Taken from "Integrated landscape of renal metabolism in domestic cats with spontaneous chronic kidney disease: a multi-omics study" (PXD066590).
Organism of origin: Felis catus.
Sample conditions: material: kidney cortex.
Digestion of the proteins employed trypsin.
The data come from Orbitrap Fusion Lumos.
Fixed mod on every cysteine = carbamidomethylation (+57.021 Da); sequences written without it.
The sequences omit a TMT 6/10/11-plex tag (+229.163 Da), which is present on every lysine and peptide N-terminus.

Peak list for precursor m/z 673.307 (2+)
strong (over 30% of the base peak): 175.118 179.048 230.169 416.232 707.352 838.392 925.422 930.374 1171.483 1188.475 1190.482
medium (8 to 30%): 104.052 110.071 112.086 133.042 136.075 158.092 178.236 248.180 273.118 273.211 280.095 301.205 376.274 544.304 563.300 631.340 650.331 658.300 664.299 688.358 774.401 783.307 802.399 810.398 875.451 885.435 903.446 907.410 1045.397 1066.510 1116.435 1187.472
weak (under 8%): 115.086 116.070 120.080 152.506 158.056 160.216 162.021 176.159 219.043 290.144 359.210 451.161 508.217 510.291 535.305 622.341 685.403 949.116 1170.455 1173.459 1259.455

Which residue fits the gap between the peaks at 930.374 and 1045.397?
That is a gap of 115.023, so it matches aspartate (D) (residue mass 115.027).

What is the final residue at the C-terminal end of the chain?
Residue: arginine (R).

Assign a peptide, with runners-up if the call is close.
ADFSGMSMDR - very high

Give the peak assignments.
175.118 [y1] | 290.144 [y2] | 508.217 [y4] | 783.307 [y7] | 930.374 [y8] | 1045.397 [y9] | 301.205 [b1] | 416.232 [b2] | 563.300 [b3] | 650.331 [b4] | 707.352 [b5] | 838.392 [b6] | 925.422 [b7] | 1171.483 [b9] | 158.092 [y1-NH3] | 273.118 [y2-NH3] | 907.410 [b7-H2O] | 273.211 [a1] | 535.305 [a3] | 810.398 [a6] | 664.299 [precursor-H2O^2] | 104.052 [imm M] | 112.086 [imm R-NH3] | 120.080 [imm F] | 230.169 [cleaved tag]

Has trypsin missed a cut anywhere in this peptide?
Missed sites: 0.